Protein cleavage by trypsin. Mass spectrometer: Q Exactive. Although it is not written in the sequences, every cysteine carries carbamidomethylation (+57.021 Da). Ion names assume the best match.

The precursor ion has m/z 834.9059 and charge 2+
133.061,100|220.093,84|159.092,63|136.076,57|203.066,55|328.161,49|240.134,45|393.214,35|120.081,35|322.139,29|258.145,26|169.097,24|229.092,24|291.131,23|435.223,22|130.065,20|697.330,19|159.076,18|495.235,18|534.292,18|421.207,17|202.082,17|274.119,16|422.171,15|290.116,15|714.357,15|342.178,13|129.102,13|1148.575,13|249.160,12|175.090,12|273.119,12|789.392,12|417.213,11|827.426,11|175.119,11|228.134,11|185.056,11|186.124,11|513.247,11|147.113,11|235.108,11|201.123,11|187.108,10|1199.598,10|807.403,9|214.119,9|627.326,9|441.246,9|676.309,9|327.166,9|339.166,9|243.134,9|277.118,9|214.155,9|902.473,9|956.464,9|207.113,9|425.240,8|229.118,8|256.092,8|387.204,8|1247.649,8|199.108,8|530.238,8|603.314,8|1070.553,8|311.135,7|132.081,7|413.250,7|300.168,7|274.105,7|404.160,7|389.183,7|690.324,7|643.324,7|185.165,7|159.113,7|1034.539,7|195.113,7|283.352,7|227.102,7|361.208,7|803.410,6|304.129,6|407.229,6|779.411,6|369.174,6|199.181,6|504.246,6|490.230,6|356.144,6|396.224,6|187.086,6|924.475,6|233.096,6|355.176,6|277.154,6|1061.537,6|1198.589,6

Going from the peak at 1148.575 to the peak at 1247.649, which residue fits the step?
The match is valine (V): gap 99.074, residue mass 99.068.

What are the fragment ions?
y1 +N at 133.061, y2 +S at 220.093, y3 +A at 291.131, y4 +M at 422.171, b2 +VS at 187.108, b3 +A at 258.145, b4 +Y at 421.207, b5 +I at 534.292, b7 +SW at 807.403, b9 +IN at 1034.539, b10 +N at 1148.575, b11 +V at 1247.649, y2-H2O at 202.082, y2-NH3 at 203.066, y3-H2O at 273.119, y3-NH3 at 274.105, y4-H2O at 404.160, b2-H2O at 169.097, b3-H2O at 240.134, b6-H2O at 603.314, b7-H2O at 789.392, b8-H2O at 902.473, a2 at 159.113, a4 at 393.214, a7 at 779.411, int. SA at 159.076, int. NV-CO at 186.124, int. IS at 201.123, int. AY-CO at 207.113, int. NV at 214.119, int. IN at 228.134, int. NN at 229.092, int. AY at 235.108, int. YI-CO at 249.160, int. SW at 274.119, int. YI at 277.154, int. MAS at 290.116, int. WI at 300.168, int. SAY-H2O at 304.129, int. SAY at 322.139, int. NNV at 328.161, int. INN at 342.178, int. ISW at 387.204, int. VMAS at 389.183, int. SAYI at 435.223, int. INNV at 441.246, Y immonium at 136.076, W immonium at 159.092

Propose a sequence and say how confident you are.
#1 VSAYISWINNVMASN [0.99]